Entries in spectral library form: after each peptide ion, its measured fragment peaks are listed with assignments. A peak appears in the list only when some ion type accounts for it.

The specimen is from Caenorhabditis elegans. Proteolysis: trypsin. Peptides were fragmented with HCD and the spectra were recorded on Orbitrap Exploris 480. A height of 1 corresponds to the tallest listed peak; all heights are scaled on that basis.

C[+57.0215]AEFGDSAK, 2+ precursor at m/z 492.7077
120.08 0.31 "immonium F"
129.10 0.47 "y1-H2O"
130.09 0.13 "y1-NH3"
133.04 0.54 "a1"
147.11 0.37 "y1"
204.08 1.00 "a2"
214.06 0.07 "b2-H2O"
218.15 0.13 "y2"
232.07 0.50 "b2"
305.18 0.25 "y3"
361.12 0.31 "b3"
420.21 0.10 "y4"
477.23 0.44 "y5"
483.70 0.15 "prec-H2O(2+)"
624.29 0.51 "y6"
735.33 0.29 "y7-H2O"
753.34 0.88 "y7"
824.37 0.32 "y8"
Certainty: high

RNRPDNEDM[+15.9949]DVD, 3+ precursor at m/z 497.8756
134.04 0.19 "y1"
320.17 0.13 "b5(2+)"
377.19 0.04 "b6(2+)"
441.71 0.13 "b7(2+)"
572.74 0.19 "b9(2+)"
621.25 0.03 "b10-H2O(2+)"
621.74 0.08 "b10-NH3(2+)"
630.25 1.00 "b10(2+)"
639.33 0.02 "b5"
679.79 0.03 "b11(2+)"
Certainty: high

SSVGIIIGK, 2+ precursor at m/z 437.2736
129.10 0.60 "y1-H2O"
147.08 0.43 "a2"
175.07 0.33 "b2"
204.13 0.35 "y2"
256.13 0.17 "b3-H2O"
284.20 0.26 "internal-GII"
317.22 0.36 "y3"
430.30 0.15 "y4"
543.38 0.15 "y5"
600.40 1.00 "y6"
699.47 0.36 "y7"
Certainty: high

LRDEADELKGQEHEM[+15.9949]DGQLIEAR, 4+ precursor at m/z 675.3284
175.12 0.23 "y1"
246.15 0.66 "y2"
375.20 0.37 "y3"
488.28 0.64 "y4"
507.91 0.21 "b13(3+)"
550.93 0.21 "b14(3+)"
551.26 0.32 "b14(3+) isotope"
601.36 0.54 "y5"
623.97 0.25 "y16(3+)"
638.28 0.29 "b16(3+)"
659.32 0.69 "prec-CH4SO(4+)"
659.57 0.83 "prec-CH4SO(4+) isotope"
659.82 0.75 "prec-CH4SO(4+) 2nd isotope"
671.07 0.64 "prec-NH3(4+)"
671.32 0.80 "prec-NH3(4+) isotope"
671.56 0.46 "prec-NH3(4+) 2nd isotope"
699.97 0.32 "b18(3+)"
700.32 0.99 "b6"
761.36 0.21 "b13(2+)"
761.87 0.24 "b13(2+) isotope"
786.45 0.29 "y7"
814.86 0.81 "y14(2+)"
829.37 1.00 "b7"
846.92 0.20 "y15-CH4SO(2+)"
878.92 0.31 "y15(2+)"
901.47 0.27 "y8"
942.44 0.73 "b8"
Certainty: fairly high

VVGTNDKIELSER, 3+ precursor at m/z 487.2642
171.15 0.82 "a2"
175.12 0.27 "y1"
199.14 0.19 "b2"
504.27 0.11 "y4"
552.28 0.17 "y9(2+)"
622.31 0.25 "y11-H2O(2+)"
622.81 0.26 "y11-NH3(2+)"
631.32 1.00 "y11(2+)"
633.32 0.33 "y5"
680.85 0.35 "y12(2+)"
746.40 0.35 "y6"
Certainty: high